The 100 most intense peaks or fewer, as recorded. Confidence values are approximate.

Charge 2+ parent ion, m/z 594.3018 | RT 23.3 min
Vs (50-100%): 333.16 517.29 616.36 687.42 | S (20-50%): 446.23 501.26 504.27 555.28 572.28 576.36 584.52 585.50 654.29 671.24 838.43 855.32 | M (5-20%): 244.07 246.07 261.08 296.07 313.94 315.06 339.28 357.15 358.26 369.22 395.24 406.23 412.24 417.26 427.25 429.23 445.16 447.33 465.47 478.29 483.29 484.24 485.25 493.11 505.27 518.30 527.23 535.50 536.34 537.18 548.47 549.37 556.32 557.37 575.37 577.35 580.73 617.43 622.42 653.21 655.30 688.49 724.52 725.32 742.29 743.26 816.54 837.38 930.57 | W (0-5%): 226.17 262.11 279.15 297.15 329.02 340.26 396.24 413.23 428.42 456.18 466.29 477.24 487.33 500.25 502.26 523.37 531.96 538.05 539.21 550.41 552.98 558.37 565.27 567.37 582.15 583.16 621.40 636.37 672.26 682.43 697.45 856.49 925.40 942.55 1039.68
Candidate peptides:
- ADANEAVALSAR	0.99
Modified residues: none
Intensity explained: 59%
Cleavages seen: 8 of 11
Protein match: Large ribosomal subunit protein uL4 (rplD, P42921)
Location: 157-168
Species: Bacillus subtilis
Observed mass: 1186.589 Da
Specificity: one end was not made by the enzyme
Fragment matches: 246.07 -> y2; 333.16 -> y3; 446.23 -> y4; 517.29 -> y5; 616.36 -> y6; 687.42 -> y7; 816.54 -> y8; 930.57 -> y9; 572.28 -> b6; 671.24 -> b7; 742.29 -> b8; 855.32 -> b9; 942.55 -> b10; 429.23 -> y4-NH3; 500.25 -> y5-NH3; 484.24 -> b5-NH3; 555.28 -> b6-NH3; 653.21 -> b7-H2O; 654.29 -> b7-NH3; 725.32 -> b8-NH3; 837.38 -> b9-H2O; 838.43 -> b9-NH3; 925.40 -> b10-NH3; 501.26 -> b5 or y10++; 585.50 -> p-H2O++; 447.33 -> y4 isotope; 518.30 -> y5 isotope; 556.32 -> b6-NH3 isotope; 617.43 -> y6 isotope; 655.30 -> b7-NH3 isotope; 672.26 -> b7 isotope; 688.49 -> y7 isotope; 743.26 -> b8 isotope; 856.49 -> b9 isotope

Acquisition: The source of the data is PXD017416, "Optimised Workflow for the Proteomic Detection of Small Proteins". The material is from Bacillus subtilis subsp. subtilis str. 168. Proteolytic enzyme: trypsin. The peptide ions were fragmented by CID. Fragment m/z values are accurate only to about 0.5.